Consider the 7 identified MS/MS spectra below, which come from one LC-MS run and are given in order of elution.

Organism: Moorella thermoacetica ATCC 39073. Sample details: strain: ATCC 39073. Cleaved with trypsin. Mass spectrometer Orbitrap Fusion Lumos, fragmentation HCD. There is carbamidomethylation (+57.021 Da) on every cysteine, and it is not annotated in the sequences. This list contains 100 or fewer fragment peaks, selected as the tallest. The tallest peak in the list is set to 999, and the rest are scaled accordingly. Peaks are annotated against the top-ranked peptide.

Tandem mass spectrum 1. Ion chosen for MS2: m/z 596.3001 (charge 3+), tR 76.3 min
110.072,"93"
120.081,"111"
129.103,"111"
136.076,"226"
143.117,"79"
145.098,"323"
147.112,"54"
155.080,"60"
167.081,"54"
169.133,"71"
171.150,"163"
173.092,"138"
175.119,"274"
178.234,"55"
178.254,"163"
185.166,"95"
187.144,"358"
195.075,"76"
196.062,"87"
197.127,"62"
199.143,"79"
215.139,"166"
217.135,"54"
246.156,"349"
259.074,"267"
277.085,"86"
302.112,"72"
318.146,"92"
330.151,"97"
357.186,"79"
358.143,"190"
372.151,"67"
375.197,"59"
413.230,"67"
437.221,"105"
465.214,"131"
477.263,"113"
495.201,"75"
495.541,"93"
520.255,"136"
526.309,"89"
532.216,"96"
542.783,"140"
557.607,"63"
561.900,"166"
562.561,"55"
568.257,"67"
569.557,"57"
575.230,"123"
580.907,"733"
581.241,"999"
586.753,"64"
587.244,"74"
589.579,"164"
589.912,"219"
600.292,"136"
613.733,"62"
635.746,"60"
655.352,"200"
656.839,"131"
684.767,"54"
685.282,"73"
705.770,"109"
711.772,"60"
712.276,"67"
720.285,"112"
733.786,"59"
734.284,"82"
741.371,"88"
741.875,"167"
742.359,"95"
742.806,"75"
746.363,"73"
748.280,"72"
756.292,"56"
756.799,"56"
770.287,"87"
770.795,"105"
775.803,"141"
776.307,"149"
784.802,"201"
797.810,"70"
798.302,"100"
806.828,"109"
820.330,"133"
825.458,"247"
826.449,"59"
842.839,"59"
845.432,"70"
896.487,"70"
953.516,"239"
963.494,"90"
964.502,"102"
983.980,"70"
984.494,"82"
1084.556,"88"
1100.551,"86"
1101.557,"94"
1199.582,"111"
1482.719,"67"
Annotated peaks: 175.119 is y1 +R | 526.309 is y4 +HLT | 655.352 is y5 +E | 825.458 is y7 +GI | 413.230 is y7++ | 896.487 is y8 +A | 953.516 is y9 +G | 477.263 is y9++ | 1084.556 is y10 +M | 542.783 is y10++ | 1199.582 is y11 +D | 600.292 is y11++ | 656.839 is y12++ +L | 277.085 is b2 +EM[Oxidation] | 259.074 is b2-H2O | 358.143 is b3-H2O | 110.072 is Imm-H
Best hit: EM[Oxidation]VVLDMGAGIEHLTR
Match confidence: near certain, 99%

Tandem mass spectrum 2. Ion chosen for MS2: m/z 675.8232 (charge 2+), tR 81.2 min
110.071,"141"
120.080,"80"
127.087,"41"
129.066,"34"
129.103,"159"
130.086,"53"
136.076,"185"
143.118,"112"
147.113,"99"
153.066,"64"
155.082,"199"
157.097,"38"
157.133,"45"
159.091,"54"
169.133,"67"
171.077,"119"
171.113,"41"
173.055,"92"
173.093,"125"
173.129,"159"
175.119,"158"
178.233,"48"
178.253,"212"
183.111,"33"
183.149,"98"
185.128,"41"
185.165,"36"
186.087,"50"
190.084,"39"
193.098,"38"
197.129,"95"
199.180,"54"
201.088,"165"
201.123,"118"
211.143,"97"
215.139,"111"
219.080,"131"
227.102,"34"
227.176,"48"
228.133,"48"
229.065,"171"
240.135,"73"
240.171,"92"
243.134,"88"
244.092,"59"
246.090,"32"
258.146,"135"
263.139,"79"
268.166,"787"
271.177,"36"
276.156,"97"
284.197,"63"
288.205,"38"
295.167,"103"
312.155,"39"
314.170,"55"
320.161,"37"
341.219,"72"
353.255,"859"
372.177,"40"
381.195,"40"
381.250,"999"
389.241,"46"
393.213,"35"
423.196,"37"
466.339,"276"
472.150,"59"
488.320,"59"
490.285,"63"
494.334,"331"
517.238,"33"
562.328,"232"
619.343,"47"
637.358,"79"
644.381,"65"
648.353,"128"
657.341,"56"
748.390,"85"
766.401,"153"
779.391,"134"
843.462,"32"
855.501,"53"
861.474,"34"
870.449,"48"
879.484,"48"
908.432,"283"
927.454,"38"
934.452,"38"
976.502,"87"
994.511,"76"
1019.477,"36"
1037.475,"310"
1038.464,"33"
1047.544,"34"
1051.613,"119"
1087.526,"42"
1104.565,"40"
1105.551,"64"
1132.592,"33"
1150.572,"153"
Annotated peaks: 175.119 is y1 +R | 288.205 is y2 +L | 488.320 is y4 +SL | 648.353 is y5 +C | 779.391 is y6 +M | 908.432 is y7 +E | 1037.475 is y8 +E | 1150.572 is y9 +L | 201.088 is b2 +AE | 314.170 is b3 +L | 271.177 is y2-NH3 | 381.195 is y6-H2O++ | 1019.477 is y8-H2O | 173.093 is a2
Best hit: AELEEMCSLLR
Match confidence: near certain, 99%

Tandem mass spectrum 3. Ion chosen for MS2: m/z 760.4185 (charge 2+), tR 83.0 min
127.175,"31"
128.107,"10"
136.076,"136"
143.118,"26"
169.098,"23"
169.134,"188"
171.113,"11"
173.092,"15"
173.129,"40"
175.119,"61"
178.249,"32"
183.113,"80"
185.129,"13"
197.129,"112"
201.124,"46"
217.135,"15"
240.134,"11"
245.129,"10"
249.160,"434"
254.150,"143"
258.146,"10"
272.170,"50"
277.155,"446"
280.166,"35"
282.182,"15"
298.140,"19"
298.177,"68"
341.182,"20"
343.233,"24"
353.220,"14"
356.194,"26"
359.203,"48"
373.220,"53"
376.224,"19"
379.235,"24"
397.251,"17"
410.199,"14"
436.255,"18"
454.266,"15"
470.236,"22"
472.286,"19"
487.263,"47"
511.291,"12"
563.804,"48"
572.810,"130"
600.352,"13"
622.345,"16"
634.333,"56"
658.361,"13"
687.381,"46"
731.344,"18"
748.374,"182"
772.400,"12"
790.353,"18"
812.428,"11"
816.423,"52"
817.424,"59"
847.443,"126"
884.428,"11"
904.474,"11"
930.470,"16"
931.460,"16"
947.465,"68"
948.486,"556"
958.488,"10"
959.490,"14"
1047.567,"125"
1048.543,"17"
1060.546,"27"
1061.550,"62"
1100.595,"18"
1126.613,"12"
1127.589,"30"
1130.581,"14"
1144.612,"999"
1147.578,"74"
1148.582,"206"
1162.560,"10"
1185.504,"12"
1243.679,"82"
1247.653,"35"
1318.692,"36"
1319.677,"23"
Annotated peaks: 175.119 is y1 +R | 373.220 is y3 +PT | 487.263 is y4 +N | 634.333 is y5 +F | 748.374 is y6 +N | 847.443 is y7 +V | 948.486 is y8 +T | 1047.567 is y9 +V | 1144.612 is y10 +P | 572.810 is y10++ | 1243.679 is y11 +V | 622.345 is y11++ | 277.155 is b2 +YL | 376.224 is b3 +V | 356.194 is y3-NH3 | 470.236 is y4-NH3 | 731.344 is y6-NH3 | 931.460 is y8-NH3 | 1127.589 is y10-NH3 | 563.804 is y10-H2O++ | 1130.581 is b10-NH3 | 249.160 is a2 | 169.134 is int(VP-CO) | 197.129 is int(VP) | 280.166 is int(PVT-H2O) | 298.177 is int(PVT) | 511.291 is int(PVTVN) | 658.361 is int(PVTVNF) | 136.076 is Imm-Y
Best hit: YLVPVTVNFNPTR
Match confidence: near certain, 99%
Probably co-isolated: VTAVSLMESQLSPR (2+), giving 201.124 is b2 | 272.170 is y2 | 359.203 is y3 | 472.286 is y4 | 687.381 is y6 | 816.423 is y7 | 947.465 is y8 | 1060.546 is y9 | 1147.578 is y10

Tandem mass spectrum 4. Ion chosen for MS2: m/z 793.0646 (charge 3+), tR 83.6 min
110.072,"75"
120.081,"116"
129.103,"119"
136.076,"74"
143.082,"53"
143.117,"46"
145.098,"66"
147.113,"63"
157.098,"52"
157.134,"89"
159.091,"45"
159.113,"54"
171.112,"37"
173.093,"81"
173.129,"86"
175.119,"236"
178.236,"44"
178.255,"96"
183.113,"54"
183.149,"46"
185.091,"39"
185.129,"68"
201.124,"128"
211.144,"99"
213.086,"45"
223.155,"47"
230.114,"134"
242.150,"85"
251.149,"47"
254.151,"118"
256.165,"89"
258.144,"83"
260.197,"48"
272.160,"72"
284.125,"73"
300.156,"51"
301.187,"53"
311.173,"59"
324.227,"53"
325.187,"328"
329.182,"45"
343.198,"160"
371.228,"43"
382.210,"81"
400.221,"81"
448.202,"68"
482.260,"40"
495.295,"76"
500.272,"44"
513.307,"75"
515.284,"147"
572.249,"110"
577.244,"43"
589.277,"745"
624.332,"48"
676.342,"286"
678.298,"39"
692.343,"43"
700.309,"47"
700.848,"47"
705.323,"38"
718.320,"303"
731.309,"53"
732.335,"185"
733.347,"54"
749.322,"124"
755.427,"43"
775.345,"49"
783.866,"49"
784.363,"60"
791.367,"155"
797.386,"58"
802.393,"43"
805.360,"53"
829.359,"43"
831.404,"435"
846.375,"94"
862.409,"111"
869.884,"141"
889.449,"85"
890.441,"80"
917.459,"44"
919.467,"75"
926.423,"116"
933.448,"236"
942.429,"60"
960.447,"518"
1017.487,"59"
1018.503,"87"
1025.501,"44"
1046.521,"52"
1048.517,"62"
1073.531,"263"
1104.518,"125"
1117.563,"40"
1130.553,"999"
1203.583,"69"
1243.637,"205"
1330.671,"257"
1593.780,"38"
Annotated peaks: 175.119 is y1 +R | 676.342 is y6 | 791.367 is y7 +D | 919.467 is y8 +K | 1048.517 is y9 +E | 1593.780 is y15 | 797.386 is y15++ | 889.449 is y17++ +LA | 173.093 is b2 +TA | 230.114 is b3 +G | 329.182 is b4 +V | 1130.553 is y10-NH3 | 311.173 is b4-H2O | 145.098 is a2 | 301.187 is a4 | 242.150 is int(LAG) | 284.125 is int(GPE) | 300.156 is int(VEA) | 120.081 is Imm-F
Best hit: TAGVEAALAGAGFNVEKDGPEFAR
Match confidence: very likely, 90%
Source protein: LUD domain-containing protein (Moth_2306, Q2RG46)
Probably co-isolated: AAISLGLEIEPGMER (2+), giving 143.082 is b2 | 256.165 is b3 | 343.198 is b4 | 513.307 is b6 | 589.277 is y5 | 718.320 is y6 | 755.427 is b8 | 831.404 is y7 | 960.447 is y8 | 1073.531 is y9 | 1243.637 is y11 | 1330.671 is y12

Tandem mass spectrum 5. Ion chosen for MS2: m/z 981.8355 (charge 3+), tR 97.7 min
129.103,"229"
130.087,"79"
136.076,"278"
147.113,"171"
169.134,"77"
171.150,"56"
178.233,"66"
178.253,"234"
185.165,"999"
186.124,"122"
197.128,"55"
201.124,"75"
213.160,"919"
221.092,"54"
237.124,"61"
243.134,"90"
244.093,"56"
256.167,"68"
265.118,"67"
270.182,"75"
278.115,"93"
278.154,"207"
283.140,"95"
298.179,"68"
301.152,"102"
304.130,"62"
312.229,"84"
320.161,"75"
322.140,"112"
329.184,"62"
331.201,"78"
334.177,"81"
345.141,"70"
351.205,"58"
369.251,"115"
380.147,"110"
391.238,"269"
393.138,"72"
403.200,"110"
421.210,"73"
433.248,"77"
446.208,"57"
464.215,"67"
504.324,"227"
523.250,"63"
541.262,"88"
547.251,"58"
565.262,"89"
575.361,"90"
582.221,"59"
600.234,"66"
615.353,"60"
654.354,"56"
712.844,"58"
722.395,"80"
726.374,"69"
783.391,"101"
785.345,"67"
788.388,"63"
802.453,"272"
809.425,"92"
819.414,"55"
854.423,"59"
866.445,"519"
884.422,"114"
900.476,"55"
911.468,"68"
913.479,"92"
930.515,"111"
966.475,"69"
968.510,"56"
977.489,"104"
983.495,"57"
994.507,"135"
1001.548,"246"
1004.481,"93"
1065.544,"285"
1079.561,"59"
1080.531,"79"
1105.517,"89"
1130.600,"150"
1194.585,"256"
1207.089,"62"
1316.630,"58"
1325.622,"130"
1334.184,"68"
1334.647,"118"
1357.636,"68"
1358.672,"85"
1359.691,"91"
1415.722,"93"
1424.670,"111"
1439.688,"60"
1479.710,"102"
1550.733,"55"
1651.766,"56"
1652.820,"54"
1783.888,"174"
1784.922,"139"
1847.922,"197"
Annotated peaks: 147.113 is y1 +K | 278.154 is y2 +M | 391.238 is y3 +L | 504.324 is y4 +L | 575.361 is y5 +A | 722.395 is y6 +M[Oxidation] | 809.425 is y7 +S | 866.445 is y8 +G | 994.507 is y9 +Q | 1065.544 is y10 +A | 1194.585 is y11 +E | 1479.710 is y14 +GDL | 1847.922 is y18 | 1316.630 is y25++ | 1415.722 is y27++ +VV | 213.160 is b2 +IV | 312.229 is b3 +V | 369.251 is b4 +G | 129.103 is y1-H2O | 130.087 is y1-NH3 | 802.453 is y8-CH4SO | 977.489 is y9-NH3 | 1001.548 is y10-CH4SO | 615.353 is b6-H2O | 185.165 is a2 | 169.134 is int(PV-CO) | 186.124 is int(GK) | 197.128 is int(PV) | 201.124 is int(VT) | 221.092 is int(GY) | 237.124 is int(YT-CO) | 243.134 is int(LE) | 244.093 is int(AGD) | 256.167 is int(VVG) | 265.118 is int(YT) | 298.179 is int(PVT) | 301.152 is int(DGK) | 304.130 is int(GYT-H2O) | 320.161 is int(VGY) | 322.140 is int(GYT) | 329.184 is int(VTAG) | 345.141 is int(TAGD) | 380.147 is int(TYD) | 421.210 is int(VGYT) | 464.215 is int(YDGK) | 541.262 is int(PVTAGD) | 136.076 is Imm-Y
Best hit: IVVGYTYDGKPVTAGDLEAQGSM[Oxidation]ALLMK
Match confidence: near certain, 99%

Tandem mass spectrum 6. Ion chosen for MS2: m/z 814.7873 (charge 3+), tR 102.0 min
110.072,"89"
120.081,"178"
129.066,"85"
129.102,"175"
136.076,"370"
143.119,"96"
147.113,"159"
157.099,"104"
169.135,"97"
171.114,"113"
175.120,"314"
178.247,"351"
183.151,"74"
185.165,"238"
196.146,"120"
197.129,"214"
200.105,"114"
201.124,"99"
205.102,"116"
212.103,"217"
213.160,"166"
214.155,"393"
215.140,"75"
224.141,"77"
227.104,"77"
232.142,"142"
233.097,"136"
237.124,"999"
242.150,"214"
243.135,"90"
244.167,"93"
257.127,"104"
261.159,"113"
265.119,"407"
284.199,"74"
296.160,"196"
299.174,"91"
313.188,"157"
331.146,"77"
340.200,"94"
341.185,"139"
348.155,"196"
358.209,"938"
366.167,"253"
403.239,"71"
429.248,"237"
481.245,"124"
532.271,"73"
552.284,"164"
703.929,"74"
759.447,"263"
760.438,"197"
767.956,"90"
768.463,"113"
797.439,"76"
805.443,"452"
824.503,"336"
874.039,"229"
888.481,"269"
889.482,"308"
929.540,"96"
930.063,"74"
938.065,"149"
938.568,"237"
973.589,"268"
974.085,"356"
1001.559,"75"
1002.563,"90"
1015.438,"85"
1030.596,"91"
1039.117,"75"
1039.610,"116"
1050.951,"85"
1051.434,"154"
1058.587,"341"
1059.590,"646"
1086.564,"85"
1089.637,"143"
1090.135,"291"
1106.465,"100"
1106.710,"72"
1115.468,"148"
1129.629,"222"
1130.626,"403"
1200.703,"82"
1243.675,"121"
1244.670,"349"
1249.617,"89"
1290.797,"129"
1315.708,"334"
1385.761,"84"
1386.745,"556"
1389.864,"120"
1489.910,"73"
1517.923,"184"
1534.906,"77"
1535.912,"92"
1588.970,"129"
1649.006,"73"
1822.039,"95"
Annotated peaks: 147.113 is y1 +K | 261.159 is y2 +N | 358.209 is y3 +P | 429.248 is y4 +A | 703.929 is y13++ | 1534.906 is y14 +Q | 767.956 is y14++ | 824.503 is y15++ +I | 874.039 is y16++ +V | 938.065 is y17++ +Q | 973.589 is y18++ +A | 1039.117 is y19++ +M | 1089.637 is y20++ +T | 265.119 is b2 +TY | 366.167 is b3 +T | 129.102 is y1-H2O | 340.200 is y3-H2O | 341.185 is y3-NH3 | 759.447 is y14-NH3++ | 929.540 is y17-NH3++ | 1030.596 is y19-NH3++ | 348.155 is b3-H2O | 237.124 is a2 | 284.199 is int(VLA) | 299.174 is int(AQV) | 331.146 is int(MAQ) | 136.076 is Imm-Y | 768.463 is y14++ iso1 | 938.568 is y17++ iso1 | 974.085 is y18++ iso1 | 1039.610 is y19++ iso1 | 1090.135 is y20++ iso1 | 1535.912 is y14 iso1
Best hit: TYTMAQVIQAVQRPTLVLAPNK
Match confidence: near certain, 99%
Probably co-isolated: QIAANAGLEGSVIVER (2+), giving 175.120 is y1 | 242.150 is b2 | 313.188 is b3 | 888.481 is y8 | 1001.559 is y9 | 1058.587 is y10 | 1129.629 is y11 | 1243.675 is y12

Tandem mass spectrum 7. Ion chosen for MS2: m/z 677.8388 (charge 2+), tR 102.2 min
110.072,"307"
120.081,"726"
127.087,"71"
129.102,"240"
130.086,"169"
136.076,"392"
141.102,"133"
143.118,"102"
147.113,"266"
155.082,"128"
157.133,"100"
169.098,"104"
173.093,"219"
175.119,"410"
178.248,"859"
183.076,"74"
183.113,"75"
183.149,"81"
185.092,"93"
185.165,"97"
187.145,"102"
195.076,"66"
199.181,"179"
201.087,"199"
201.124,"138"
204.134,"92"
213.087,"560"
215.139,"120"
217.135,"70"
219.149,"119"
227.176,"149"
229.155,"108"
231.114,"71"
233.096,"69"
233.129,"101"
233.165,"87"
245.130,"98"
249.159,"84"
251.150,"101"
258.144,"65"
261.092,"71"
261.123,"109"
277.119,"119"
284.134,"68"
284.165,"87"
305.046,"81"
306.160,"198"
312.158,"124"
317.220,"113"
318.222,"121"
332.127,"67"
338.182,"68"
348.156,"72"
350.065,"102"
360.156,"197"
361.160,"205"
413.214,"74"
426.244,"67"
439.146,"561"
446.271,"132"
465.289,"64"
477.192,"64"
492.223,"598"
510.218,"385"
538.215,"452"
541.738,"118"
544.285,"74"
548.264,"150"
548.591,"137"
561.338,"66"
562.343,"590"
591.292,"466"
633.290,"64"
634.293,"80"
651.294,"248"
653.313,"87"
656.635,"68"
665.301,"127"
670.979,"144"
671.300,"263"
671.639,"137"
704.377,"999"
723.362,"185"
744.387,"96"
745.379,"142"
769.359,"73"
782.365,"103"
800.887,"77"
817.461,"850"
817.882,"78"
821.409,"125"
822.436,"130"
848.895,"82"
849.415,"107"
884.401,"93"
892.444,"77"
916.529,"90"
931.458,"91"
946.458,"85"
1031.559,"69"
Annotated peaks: 175.119 is y1 +R | 306.160 is y2 +M | 492.223 is y4 +GE | 591.292 is y5 +V | 704.377 is y6 +L | 817.461 is y7 +I | 916.529 is y8 +V | 1031.559 is y9 +D | 439.146 is b4 | 538.215 is b5 +V | 651.294 is b6 +I | 633.290 is b6-H2O | 510.218 is a5 | 312.158 is int(PDV)
Best hit: [Gln->pyro-Glu]-QDPDVILVGEMR
Match confidence: near certain, 99%